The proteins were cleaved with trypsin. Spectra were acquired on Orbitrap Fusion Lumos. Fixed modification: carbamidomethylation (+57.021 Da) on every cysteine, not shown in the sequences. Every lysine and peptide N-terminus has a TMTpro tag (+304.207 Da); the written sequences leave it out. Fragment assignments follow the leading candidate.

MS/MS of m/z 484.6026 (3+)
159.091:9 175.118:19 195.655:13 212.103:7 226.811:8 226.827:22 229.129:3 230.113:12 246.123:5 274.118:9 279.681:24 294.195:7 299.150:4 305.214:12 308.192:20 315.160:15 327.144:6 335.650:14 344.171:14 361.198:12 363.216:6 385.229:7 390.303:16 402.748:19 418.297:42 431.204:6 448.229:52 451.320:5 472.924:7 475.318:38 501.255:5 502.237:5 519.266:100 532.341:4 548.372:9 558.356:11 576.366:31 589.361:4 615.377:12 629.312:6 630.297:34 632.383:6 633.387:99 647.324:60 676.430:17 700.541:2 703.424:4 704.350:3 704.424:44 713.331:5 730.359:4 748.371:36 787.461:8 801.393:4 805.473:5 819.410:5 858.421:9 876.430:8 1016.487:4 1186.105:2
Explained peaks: [(159.091, "imm. W"), (175.118, "y1"), (212.103, "int TQ-H2O"), (230.113, "int TQ"), (246.123, "int SW-CO"), (274.118, "int SW"), (305.214, "cleaved tag"), (315.160, "y5-H2O++"), (344.171, "y2-NH3"), (361.198, "y2"), (390.303, "a1"), (418.297, "b1"), (431.204, "y3-NH3"), (448.229, "y3"), (475.318, "b2"), (501.255, "y4-H2O"), (502.237, "y4-NH3"), (519.266, "y4"), (548.372, "a3"), (558.356, "b3-H2O"), (576.366, "b3"), (615.377, "b4-H2O"), (629.312, "y5-H2O"), (630.297, "y5-NH3"), (633.387, "b4"), (647.324, "y5"), (676.430, "a5"), (704.424, "b5"), (730.359, "y6-H2O"), (748.371, "y6"), (787.461, "b6-H2O"), (801.393, "y7-H2O"), (805.473, "b6"), (819.410, "y7"), (858.421, "y8-H2O"), (876.430, "y8"), (1016.487, "y10-H2O")]
Likeliest peptide: IGTGATQASWR [0.99]
PTMs: only the fixed ones | Calculated mass: 1450.7853 Da | Precursor error: +0.4 ppm | Cleavages seen: 10 of 10 | Measured neutral mass: 1450.786 Da | Order not shown by the fragments: none